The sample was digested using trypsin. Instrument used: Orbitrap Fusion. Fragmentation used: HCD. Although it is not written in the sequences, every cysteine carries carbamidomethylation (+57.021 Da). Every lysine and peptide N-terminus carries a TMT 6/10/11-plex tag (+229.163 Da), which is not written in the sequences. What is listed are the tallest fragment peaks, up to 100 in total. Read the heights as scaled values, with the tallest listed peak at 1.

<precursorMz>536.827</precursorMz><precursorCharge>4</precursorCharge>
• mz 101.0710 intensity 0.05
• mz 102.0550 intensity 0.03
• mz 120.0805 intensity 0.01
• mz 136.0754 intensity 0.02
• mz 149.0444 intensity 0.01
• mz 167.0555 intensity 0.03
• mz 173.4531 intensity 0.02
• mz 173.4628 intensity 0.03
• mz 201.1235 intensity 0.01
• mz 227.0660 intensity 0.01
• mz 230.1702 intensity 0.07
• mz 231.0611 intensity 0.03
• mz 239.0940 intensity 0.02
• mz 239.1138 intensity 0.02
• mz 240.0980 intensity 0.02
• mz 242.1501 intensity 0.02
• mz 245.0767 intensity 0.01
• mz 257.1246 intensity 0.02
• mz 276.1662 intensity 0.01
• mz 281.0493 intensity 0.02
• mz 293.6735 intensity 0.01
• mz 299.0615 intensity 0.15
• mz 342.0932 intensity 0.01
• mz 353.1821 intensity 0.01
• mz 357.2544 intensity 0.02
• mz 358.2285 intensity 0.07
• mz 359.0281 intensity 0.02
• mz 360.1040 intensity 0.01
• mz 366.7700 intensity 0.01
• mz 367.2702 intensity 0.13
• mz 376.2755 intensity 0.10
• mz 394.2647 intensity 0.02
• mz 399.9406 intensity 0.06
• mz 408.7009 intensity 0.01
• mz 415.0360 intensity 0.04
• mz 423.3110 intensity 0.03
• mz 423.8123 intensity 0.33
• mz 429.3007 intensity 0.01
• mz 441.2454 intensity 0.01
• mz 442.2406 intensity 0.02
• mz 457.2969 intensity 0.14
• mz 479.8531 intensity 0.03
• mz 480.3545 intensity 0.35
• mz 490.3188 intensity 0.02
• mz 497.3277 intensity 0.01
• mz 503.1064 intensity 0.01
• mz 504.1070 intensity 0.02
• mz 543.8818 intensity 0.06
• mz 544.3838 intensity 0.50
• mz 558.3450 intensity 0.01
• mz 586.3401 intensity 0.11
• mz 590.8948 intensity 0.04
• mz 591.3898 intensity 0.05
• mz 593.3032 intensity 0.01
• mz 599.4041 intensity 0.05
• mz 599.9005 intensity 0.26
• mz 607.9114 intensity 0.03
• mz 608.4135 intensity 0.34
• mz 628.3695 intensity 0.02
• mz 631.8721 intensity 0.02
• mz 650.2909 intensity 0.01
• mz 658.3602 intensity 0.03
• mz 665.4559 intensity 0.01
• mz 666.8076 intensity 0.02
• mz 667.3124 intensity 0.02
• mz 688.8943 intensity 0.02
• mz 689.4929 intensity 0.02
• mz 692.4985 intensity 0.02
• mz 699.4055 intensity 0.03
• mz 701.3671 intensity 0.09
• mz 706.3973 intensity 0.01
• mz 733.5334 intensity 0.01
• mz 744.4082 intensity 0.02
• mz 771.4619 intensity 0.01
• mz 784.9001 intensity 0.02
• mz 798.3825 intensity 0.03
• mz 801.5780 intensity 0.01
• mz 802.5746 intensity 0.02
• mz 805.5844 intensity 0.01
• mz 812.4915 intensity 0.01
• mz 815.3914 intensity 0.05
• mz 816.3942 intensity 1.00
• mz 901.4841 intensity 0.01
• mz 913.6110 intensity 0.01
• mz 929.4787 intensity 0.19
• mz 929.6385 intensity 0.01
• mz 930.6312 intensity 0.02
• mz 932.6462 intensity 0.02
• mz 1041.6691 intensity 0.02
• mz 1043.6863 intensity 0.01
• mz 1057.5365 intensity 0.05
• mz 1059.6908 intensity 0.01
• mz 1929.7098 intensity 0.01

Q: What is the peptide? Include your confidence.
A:
1. QVEDDIQQLLKK (0.99)

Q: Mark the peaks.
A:
376.2755 → y1
733.5334 → y2
367.2702 → y2 2+
423.8123 → y3 2+
480.3545 → y4 2+
544.3838 → y5 2+
608.4135 → y6 2+
358.2285 → b1
457.2969 → b2
586.3401 → b3
701.3671 → b4
816.3942 → b5
929.4787 → b6
1057.5365 → b7
599.9005 → y6-NH3 2+
771.4619 → y9-NH3 2+
798.3825 → b5-H2O
429.3007 → a2
558.3450 → a3
901.4841 → a6
227.0660 → ED-H2O internal
231.0611 → DD internal
242.1501 → IQ internal
245.0767 → ED internal
257.1246 → QQ internal
342.0932 → EDD-H2O internal
360.1040 → EDD internal
101.0710 → Q immonium
102.0550 → E immonium
230.1702 → whole tag

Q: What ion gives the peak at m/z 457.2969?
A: What appears at m/z 457.2969 is b2, namely the first 2 residues (QV), charge 1+.

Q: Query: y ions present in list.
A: y1, y2, y3, y4, y5 and y6.